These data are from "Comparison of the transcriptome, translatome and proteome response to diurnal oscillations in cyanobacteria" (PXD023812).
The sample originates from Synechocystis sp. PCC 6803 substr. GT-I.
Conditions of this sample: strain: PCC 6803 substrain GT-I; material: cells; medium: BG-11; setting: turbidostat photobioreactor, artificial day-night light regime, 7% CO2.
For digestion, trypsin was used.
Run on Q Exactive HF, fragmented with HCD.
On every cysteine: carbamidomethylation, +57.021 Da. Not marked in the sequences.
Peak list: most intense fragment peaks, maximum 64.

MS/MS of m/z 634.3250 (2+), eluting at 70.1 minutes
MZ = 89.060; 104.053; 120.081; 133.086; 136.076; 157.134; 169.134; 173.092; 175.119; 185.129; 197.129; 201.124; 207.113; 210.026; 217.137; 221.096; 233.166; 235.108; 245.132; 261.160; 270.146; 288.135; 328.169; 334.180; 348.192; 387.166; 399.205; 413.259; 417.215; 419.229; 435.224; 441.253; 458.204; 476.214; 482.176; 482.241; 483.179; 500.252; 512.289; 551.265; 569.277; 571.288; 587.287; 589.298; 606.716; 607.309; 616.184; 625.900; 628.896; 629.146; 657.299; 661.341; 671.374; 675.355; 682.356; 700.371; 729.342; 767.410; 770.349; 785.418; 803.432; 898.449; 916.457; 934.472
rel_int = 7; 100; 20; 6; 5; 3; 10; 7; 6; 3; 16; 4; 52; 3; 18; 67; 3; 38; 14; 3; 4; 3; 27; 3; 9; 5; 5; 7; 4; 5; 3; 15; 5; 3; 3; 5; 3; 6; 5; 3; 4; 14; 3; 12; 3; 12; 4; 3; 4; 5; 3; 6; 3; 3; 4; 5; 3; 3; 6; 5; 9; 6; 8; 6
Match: SFLSTAPVMIMA [high, 99%]
Modifications: none
Formula: C57H94N12O16S2
Theoretical neutral mass: 1266.6352 Da
Bonds covered: 7 of 11
Species: Synechocystis sp.
Neutral mass: 1266.635 Da
Specificity: one end was not made by the enzyme
Order taken from the database: S1-F2, T5-A6, P7-V8, M11-A12
Fragment matches: 104.053 is immonium M; 120.081 is immonium F; 169.134 is PV-CO internal; 173.092 is TA internal; 197.129 is PV internal; 201.124 is LS internal; 207.113 is a_2; 217.137 is MI-CO internal; 221.096 is y_2; 233.166 is FL-CO internal; 235.108 is b_2; 245.132 is MI internal; 261.160 is FL internal; 270.146 is TAP internal; 328.169 is PVM internal; 334.180 is y_3; 348.192 is b_3; 399.205 is APVM internal; 417.215 is b_4-H2O; 435.224 is b_4; 441.253 is PVMI internal; 589.298 is b_6-H2O; 607.309 is b_6; 661.341 is y_6; 785.418 is b_8-H2O; 803.432 is b_8; 916.457 is b_9-H2O; 934.472 is b_9